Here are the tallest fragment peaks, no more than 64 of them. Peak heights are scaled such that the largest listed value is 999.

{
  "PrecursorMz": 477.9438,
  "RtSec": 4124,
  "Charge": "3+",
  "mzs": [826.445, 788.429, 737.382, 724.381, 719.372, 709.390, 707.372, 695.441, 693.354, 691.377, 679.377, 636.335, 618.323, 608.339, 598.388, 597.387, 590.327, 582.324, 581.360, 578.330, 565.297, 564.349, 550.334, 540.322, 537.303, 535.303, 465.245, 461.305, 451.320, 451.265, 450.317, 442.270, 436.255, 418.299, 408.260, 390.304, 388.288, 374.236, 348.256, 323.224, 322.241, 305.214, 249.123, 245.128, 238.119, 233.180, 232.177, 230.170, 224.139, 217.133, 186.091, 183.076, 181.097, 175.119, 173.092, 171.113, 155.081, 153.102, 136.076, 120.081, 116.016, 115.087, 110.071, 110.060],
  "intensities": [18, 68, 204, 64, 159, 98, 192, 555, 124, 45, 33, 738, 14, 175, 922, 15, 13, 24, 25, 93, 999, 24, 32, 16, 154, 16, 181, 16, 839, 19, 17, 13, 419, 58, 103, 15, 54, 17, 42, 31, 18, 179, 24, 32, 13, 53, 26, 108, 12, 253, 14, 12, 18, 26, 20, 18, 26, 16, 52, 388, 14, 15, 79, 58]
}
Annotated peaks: 565.297 b2, 598.388 y2, 451.320 y1, 636.335 b3, 695.441 y3, 436.255 b1, 120.081 imm. F, 217.133 int. PF-CO, 737.382 b4, 305.214 whole tag, 608.339 a3, 719.372 b4-H2O, 537.303 a2, 408.260 a1, 709.390 a4, 245.128 int. PF, 155.081 int. AT-H2O, 581.360 y2-NH3, 173.092 int. AT, 618.323 b3-H2O
Assignment: (+304.21)-MEATPFK(+304.21)
ID confidence: 99%
PTMs: a TMTpro tag on the N-terminus and a TMTpro tag on K7
Chemical formula: C53[13C]14H108N10[15N]4O17S
Monoisotopic mass: 1430.8089 Da
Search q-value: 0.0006
Order not fixed by the main ion series: none

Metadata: The sample is from Rattus norvegicus. Recorded for this sample: material: hippocampus; time: young adult (8 weeks old at start); tmt mix: ethanol gavage and water gavage rats; fraction: 8. The proteins had been digested by trypsin. The data come from Q Exactive HF.